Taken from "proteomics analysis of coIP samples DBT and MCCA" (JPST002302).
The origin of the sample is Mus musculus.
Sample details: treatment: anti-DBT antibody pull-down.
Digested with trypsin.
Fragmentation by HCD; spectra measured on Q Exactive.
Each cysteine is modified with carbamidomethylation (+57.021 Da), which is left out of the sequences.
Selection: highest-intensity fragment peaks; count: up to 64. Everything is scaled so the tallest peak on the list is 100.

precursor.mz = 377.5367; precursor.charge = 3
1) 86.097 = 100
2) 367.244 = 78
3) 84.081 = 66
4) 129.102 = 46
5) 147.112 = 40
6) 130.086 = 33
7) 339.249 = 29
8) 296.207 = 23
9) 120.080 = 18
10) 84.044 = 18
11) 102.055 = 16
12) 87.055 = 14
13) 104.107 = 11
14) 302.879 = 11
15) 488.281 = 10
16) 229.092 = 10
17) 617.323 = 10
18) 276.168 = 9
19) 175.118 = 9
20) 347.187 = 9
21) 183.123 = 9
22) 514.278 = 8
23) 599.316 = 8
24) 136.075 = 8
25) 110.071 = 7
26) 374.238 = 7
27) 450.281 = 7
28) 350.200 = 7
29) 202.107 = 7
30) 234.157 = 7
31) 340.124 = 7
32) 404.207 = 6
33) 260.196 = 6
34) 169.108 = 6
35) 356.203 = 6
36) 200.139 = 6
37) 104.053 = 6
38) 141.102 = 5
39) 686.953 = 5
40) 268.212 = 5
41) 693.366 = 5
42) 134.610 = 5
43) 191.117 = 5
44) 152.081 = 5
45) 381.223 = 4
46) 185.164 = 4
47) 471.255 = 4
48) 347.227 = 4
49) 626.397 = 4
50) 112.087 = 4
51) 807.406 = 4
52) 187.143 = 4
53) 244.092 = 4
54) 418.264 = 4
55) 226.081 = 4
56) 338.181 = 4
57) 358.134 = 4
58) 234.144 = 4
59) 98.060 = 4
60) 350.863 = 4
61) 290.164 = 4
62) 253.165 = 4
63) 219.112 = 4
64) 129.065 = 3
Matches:
1. (+26.02)-RLAM(+15.99)ENNIK (90%)
Monoisotopic mass: 1129.5914 Da | Explained intensity: 76% | Bonds covered: 8 of 8 | Source protein: Lipoamide acyltransferase component of branched-chain alpha-keto acid dehydrogenase complex, mitochondrial (Dbt, P53395) | Residues: 179-187 | Organism: Mus musculus | Precursor neutral mass: 1129.588 Da | Residues the ladder does not order: none
Peak identities:
1) 86.097 = 100 "imm L/I"
2) 367.244 = 78 "b3"
3) 84.081 = 66 "imm K-NH3"
4) 129.102 = 46 "y1-H2O"
5) 147.112 = 40 "y1"
6) 130.086 = 33 "y1-NH3"
7) 339.249 = 29 "a3"
8) 296.207 = 23 "b2"
9) 120.080 = 18 "none"
10) 84.044 = 18 "imm E-H2O"
11) 102.055 = 16 "imm E"
12) 87.055 = 14 "imm N"
13) 104.107 = 11 "none"
14) 302.879 = 11 "none"
15) 488.281 = 10 "y4"
16) 229.092 = 10 "NN internal"
17) 617.323 = 10 "y5"
18) 276.168 = 9 "none"
19) 175.118 = 9 "b3-H2O++"
20) 347.187 = 9 "none"
21) 183.123 = 9 "b1"
22) 514.278 = 8 "b4"
23) 599.316 = 8 "y5-H2O"
24) 136.075 = 8 "none"
25) 110.071 = 7 "none"
26) 374.238 = 7 "y3"
27) 450.281 = 7 "b4-CH4SO"
28) 350.200 = 7 "none"
29) 202.107 = 7 "none"
30) 234.157 = 7 "none"
31) 340.124 = 7 "ENN-H2O internal"
32) 404.207 = 6 "none"
33) 260.196 = 6 "y2"
34) 169.108 = 6 "none"
35) 356.203 = 6 "precursor-CH4SO+++"
36) 200.139 = 6 "none"
37) 104.053 = 6 "imm M"
38) 141.102 = 5 "none"
39) 686.953 = 5 "none"
40) 268.212 = 5 "a2"
41) 693.366 = 5 "b6-CH4SO"
42) 134.610 = 5 "none"
43) 191.117 = 5 "none"
44) 152.081 = 5 "none"
45) 381.223 = 4 "none"
46) 185.164 = 4 "none"
47) 471.255 = 4 "y4-NH3"
48) 347.227 = 4 "none"
49) 626.397 = 4 "none"
50) 112.087 = 4 "imm R-NH3"
51) 807.406 = 4 "b7-CH4SO"
52) 187.143 = 4 "none"
53) 244.092 = 4 "EN internal"
54) 418.264 = 4 "none"
55) 226.081 = 4 "EN-H2O internal"
56) 338.181 = 4 "none"
57) 358.134 = 4 "ENN internal"
58) 234.144 = 4 "none"
59) 98.060 = 4 "none"
60) 350.863 = 4 "none"
61) 290.164 = 4 "none"
62) 253.165 = 4 "none"
63) 219.112 = 4 "none"
64) 129.065 = 3 "none"